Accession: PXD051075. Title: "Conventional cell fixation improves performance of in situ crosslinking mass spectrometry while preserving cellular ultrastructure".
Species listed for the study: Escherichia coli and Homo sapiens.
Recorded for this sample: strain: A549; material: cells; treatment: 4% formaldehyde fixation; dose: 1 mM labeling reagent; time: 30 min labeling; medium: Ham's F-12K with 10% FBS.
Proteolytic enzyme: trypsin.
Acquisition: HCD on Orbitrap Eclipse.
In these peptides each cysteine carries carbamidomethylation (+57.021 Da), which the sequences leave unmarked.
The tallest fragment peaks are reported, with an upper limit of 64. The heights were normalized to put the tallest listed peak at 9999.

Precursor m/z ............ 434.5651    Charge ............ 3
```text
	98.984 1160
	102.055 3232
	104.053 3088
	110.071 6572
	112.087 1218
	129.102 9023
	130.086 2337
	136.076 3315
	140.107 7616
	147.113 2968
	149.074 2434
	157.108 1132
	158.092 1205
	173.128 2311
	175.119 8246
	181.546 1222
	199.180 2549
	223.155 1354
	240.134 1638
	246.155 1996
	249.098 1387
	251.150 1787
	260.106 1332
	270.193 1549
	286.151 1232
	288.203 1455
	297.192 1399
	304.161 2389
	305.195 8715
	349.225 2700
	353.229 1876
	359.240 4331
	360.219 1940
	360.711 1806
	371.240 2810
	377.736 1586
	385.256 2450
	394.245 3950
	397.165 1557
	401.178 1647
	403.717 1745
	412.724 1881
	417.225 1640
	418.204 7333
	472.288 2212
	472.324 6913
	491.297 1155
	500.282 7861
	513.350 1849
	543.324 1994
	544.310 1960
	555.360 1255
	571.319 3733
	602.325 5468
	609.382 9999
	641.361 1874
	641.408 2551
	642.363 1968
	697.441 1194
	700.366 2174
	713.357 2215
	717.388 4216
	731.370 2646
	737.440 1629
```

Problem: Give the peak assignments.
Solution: y1 +R = 175.119, y2 +E = 304.161, y3 +N = 418.204, y4 +K(prop) = 602.325, y5 +E = 731.370, b2 +RI = 270.193, b3 +T = 371.240, b4 +E = 500.282, b5 +A = 571.319, b6 +E = 700.366, y1-18 = 157.108, y1-17 = 158.092, y2-18 = 286.151, y3-17 = 401.178, y5-18 = 713.357, b3-18 = 353.229, a4 = 472.288, a5 = 543.324, imm(E) = 102.055, imm(R-17) = 112.087

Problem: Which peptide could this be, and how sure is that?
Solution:
1) RITEAEK(prop)NER, probable

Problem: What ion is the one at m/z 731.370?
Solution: Assignment for m/z 731.370: y5, i.e. the last 5 residues (EKNER), charge 1+.

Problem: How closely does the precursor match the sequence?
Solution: That is an error of 0.0 ppm, since the calculated m/z is 434.5651.